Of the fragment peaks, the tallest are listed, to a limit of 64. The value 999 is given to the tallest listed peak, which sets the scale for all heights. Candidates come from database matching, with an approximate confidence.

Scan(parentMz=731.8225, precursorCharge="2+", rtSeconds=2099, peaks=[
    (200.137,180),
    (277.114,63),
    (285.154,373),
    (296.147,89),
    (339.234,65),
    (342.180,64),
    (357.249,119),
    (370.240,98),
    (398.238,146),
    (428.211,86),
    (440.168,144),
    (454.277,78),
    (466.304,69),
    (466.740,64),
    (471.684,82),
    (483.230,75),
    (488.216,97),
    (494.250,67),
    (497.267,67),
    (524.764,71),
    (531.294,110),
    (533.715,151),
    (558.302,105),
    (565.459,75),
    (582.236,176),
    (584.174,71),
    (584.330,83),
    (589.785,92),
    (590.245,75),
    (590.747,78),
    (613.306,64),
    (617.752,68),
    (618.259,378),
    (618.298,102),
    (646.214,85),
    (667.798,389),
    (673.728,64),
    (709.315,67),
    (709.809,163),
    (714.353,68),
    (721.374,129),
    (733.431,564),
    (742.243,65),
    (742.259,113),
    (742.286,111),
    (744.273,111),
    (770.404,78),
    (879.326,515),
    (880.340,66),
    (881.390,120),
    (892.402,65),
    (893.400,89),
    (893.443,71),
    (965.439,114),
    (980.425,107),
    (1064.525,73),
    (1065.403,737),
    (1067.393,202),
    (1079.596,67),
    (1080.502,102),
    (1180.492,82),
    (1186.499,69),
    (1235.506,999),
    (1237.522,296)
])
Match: (+57.02)-AVGIWHC(+57.02)GSC(+57.02)MK
ID confidence: 90%
Mods: carbamidomethylation on the N-terminus, carbamidomethylation on C7 and carbamidomethylation on C10 | Calculated mass: 1461.6315 Da | Precursor mass error: -0.8 ppm | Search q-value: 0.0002 | Protein's organism: Homo sapiens | Residues the ladder does not order: G8-K12
Fragment annotation:
- a2, 200.137
- b3, 285.154
- b4, 398.238
- y7++, 440.168
- internal GIWH, 494.250
- y5, 582.236
- y10++, 618.259
- y11++, 667.798
- b6, 721.374
- y6, 742.259
- y7, 879.326
- y8, 1065.403
- y10, 1235.506

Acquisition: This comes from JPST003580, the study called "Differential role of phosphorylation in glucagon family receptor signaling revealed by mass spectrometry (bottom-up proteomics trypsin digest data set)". The biological source of the sample is Homo sapiens. Sample conditions: strain: FreeStyle 293-F; material: cells; treatment: biotinylated GCGR agonist; dose: 1 µM; time: 10 min. Digestion protease: trypsin.